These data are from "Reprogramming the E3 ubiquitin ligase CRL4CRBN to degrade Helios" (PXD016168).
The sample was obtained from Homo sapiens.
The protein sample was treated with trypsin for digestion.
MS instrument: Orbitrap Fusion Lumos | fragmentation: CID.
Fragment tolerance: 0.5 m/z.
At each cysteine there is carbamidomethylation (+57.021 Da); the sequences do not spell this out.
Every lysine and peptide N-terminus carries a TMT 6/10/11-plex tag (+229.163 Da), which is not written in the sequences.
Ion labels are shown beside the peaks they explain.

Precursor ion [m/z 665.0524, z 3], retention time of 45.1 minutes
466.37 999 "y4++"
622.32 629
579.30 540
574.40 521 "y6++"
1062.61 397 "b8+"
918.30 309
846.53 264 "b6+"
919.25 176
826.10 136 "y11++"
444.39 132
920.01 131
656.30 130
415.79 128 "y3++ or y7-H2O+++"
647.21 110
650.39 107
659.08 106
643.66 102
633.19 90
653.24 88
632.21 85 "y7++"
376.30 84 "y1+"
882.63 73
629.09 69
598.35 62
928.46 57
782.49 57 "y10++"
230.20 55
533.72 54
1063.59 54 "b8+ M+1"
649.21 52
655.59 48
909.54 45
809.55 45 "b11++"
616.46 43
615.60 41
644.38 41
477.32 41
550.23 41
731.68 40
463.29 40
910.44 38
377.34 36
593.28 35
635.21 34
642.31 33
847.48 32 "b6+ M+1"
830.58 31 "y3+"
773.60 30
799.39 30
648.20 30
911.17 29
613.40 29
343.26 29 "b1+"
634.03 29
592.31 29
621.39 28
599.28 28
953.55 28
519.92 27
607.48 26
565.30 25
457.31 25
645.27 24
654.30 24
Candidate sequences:
1) LSTEADTDTPKK [secure]
Calculated mass: 1992.1348 Da; Precursor error: +0.3 ppm; Bonds covered: 7 of 11; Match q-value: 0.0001; Neutral mass: 1992.135 Da